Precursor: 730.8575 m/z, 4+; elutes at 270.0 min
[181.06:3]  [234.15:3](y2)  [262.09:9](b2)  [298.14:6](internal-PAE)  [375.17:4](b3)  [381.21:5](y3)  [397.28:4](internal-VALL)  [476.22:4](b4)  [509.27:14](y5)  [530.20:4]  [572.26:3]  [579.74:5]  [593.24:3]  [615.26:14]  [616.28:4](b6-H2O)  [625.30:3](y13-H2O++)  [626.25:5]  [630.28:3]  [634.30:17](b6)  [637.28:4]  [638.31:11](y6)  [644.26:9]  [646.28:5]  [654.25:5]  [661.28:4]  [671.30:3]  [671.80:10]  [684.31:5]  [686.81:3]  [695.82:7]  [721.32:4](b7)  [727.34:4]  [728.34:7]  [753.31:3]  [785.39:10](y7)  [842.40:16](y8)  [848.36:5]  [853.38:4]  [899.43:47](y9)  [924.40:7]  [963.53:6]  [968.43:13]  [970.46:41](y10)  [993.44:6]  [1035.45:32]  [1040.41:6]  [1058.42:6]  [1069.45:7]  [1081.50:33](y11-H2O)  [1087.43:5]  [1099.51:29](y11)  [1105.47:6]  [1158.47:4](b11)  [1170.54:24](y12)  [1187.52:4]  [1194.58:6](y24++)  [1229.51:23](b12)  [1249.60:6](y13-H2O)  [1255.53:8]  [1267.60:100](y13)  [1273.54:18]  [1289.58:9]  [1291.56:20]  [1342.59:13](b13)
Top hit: NM(+15.99)ITGTSQADVALLVVPAEAGGFEGAFSK and an aluminium ion in place of three protons (+23.958 Da), position not fixed by the fragments (strong)
Protein match: Elongation factor 1-alpha (BN1205_013060, A0A0F7US18)
Taxon: Toxoplasma gondii

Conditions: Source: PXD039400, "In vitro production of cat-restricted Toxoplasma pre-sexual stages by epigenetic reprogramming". Species listed for the study: Homo sapiens and Toxoplasma gondii RH. The sample: strain: RH AP2XII-1 mAID / AP2XI-2 mAID; material: infected human foreskin fibroblast cells; genotype: AP2XII-1 and AP2XI-2 conditional double knockdown (auxin-inducible degron); treatment: indole-3-acetic acid (AP2 depletion); time: 48 h; medium: DMEM with 10% fetal bovine serum. The proteins had been digested by trypsin. Acquisition was done on Q Exactive HF.